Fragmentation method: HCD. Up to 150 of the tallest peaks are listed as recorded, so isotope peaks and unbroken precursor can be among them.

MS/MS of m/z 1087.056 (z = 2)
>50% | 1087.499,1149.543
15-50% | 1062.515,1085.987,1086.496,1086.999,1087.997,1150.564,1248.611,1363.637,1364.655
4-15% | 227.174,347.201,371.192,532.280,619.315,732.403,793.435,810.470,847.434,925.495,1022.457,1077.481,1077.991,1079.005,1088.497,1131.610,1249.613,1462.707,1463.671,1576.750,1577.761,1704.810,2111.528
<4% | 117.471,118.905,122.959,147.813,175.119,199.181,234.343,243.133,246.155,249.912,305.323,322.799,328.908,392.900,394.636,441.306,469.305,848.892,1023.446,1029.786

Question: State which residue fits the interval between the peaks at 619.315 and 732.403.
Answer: The separation is 113.088, consistent with leucine or isoleucine (L/I) at residue mass 113.084.

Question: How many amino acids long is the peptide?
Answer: 20 residues.

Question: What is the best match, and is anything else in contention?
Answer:
1) LLLEQNVDVSSQDLSGQTAR, 0.99

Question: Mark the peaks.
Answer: 175.119 = y1, 246.155 = y2, 347.201 = y3, 532.280 = y5, 619.315 = y6, 732.403 = y7, 847.434 = y8, 1062.515 = y10, 1149.543 = y11, 1248.611 = y12, 1363.637 = y13, 1462.707 = y14, 1576.750 = y15, 1704.810 = y16, 227.174 = b2, 469.305 = b4, 810.470 = b7, 925.495 = b8, 793.435 = b7-NH3, 199.181 = a2, 441.306 = a4, 243.133 = internal LE, 371.192 = internal LEQ, 1249.613 = y12 M+1, 1577.761 = y15 M+1

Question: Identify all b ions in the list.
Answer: b2, b4, b7 and b8.

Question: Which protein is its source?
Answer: POTE ankyrin domain family member B2 (POTEB2, H3BUK9), residues 286 to 305; number of other genes with the same peptide: 4.

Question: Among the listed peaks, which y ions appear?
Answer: y1, y2, y3, y5, y6, y7, y8, y10, y11, y12, y13, y14, y15 and y16.

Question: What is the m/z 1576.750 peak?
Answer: The signal at m/z 1576.750 corresponds to y15, namely the last 15 residues (NVDVSSQDLSGQTAR), charge 1+.